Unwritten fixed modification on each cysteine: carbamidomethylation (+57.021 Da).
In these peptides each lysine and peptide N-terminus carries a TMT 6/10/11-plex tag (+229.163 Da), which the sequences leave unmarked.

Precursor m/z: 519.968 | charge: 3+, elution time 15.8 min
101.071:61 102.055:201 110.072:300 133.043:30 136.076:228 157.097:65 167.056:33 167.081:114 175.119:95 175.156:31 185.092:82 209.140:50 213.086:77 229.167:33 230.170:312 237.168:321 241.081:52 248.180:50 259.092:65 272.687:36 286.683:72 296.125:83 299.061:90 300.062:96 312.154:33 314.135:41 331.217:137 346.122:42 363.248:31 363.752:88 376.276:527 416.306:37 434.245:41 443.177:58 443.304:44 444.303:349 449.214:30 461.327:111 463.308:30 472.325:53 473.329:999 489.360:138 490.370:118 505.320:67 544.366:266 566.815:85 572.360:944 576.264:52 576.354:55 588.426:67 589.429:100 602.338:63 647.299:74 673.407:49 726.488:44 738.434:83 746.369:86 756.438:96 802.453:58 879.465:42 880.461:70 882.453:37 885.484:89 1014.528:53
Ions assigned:
376.276  y1 +K
473.329  y2 +P
237.168  y2^2+
544.366  y3 +A
272.687  y3^2+
673.407  y4 +E
802.453  y5 +E
331.217  b1 +T
444.303  b2 +L
572.360  b3 +Q
756.438  b5 +PS
885.484  b6 +E
1014.528  b7 +E
738.434  b5-H2O
416.306  a2
157.097  internal PS-CO
167.081  internal PS-H2O
185.092  internal PS
241.081  internal EE-H2O
259.092  internal EE
296.125  internal PSE-H2O
314.135  internal PSE
346.122  internal SEE
443.177  internal PSEE
101.071  imm. Q
102.055  imm. E
230.170  intact tag
Ranked matches:
1. TLQPSEEAPK: almost certain, 99%
Modifications: only the fixed ones
Formula: C63[13C]8H118N14[15N]2O22
Monoisotopic mass: 1556.8816 Da
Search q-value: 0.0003
From protein: Bromodomain PHD finger transcription factor (BPTF, A0A8V1AHH6)
Protein positions: 1502-1511
Organism: Gallus gallus
Measured neutral mass: 1556.882 Da
Order not shown by the fragments: P4-S5

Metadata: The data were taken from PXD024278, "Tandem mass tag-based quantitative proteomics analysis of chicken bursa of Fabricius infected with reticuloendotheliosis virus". The sample is from Gallus gallus. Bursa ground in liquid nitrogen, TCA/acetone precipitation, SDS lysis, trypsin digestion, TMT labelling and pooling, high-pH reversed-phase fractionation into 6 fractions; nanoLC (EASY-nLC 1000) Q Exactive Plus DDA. Recorded for this sample: strain: specific-pathogen-free chicken; material: bursa of Fabricius; fraction: 5. The digest was prepared with trypsin. The instrument in this experiment was Q Exactive Plus; ions were fragmented by HCD.